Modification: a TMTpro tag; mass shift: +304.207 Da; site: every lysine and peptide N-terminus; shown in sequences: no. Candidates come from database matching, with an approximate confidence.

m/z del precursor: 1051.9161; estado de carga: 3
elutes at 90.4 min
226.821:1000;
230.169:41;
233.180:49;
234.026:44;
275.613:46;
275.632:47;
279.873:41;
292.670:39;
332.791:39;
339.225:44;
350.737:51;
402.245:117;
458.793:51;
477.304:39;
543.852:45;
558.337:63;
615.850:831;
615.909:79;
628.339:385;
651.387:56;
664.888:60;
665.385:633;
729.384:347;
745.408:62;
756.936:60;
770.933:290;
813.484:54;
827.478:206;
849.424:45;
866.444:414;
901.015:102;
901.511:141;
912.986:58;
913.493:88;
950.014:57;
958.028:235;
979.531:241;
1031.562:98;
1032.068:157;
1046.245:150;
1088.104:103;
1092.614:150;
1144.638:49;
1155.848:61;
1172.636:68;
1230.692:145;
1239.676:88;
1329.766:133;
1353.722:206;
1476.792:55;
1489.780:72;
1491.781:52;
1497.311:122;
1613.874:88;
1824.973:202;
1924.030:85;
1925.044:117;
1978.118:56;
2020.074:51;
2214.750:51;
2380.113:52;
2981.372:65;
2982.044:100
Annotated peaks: 402.245 is y4; 628.339 is y6; 729.384 is y7; 866.444 is y8; 979.531 is y9; 1092.614 is y10; 1239.676 is y11; 1353.722 is y12; 1613.874 is y14; 1824.973 is y16; 912.986 is y16 2+; 1924.030 is y17; 558.337 is b4 2+; 1230.692 is b5; 615.850 is b5 2+; 1329.766 is b6; 665.385 is b6 2+; 770.933 is b8 2+; 827.478 is b9 2+; 901.015 is b10 2+; 958.028 is b11 2+; 1031.562 is b12 2+; 1088.104 is b13 2+; 1144.638 is b14 2+; 849.424 is y8-NH3; 1046.245 is p-NH3 3+; 901.511 is b10 2+ M+1; 913.493 is y16 2+ M+1; 1032.068 is b12 2+ M+1; 1925.044 is y17 M+1
Top hit: SQKYDVPNLFNFLLHTPEGGLR (prob. 99%)
Modifications: only the fixed ones; Theoretical neutral mass: 3152.7268 Da; Intensity explained: 68%; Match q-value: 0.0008

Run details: Enzyme: trypsin. Spectra were acquired on Orbitrap Fusion Lumos.